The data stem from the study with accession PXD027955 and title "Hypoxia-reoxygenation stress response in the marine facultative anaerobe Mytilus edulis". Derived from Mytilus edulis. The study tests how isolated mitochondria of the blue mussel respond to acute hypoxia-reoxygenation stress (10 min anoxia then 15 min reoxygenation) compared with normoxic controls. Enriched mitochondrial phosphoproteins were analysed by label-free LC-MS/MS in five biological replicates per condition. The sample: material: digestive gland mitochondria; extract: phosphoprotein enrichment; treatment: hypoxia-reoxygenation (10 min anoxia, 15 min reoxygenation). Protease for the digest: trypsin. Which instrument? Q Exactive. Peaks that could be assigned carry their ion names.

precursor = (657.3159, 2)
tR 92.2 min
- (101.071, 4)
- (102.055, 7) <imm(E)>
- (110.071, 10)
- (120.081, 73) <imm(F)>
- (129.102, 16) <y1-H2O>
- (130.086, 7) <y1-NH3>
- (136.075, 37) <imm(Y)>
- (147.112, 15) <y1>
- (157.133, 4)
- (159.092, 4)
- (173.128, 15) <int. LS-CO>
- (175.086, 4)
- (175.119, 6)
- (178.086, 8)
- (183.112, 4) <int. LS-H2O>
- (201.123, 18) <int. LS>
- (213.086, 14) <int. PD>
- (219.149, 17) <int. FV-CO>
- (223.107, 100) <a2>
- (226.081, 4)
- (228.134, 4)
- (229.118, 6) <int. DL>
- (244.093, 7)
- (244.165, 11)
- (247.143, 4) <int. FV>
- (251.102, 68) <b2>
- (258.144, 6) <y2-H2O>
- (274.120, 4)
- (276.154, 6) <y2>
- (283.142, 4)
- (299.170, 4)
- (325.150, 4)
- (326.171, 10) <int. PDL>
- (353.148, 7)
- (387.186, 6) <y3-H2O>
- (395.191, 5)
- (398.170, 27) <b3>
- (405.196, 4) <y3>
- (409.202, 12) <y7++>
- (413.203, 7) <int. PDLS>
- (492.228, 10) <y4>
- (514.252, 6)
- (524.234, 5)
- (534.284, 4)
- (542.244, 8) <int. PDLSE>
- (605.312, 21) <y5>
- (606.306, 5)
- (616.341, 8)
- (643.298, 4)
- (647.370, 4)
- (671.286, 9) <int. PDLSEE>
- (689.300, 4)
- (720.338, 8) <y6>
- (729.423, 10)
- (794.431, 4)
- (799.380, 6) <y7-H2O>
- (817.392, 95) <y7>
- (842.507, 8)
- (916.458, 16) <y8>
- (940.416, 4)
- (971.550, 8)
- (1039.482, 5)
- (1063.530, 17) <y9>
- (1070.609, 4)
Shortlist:
#1 SYFVPDLSEEK, 99%
Modifications: none; Theoretical neutral mass: 1312.6187 Da; Error: -1.1 ppm; Share of listed intensity explained: 79%; Order not shown by the fragments: S1-Y2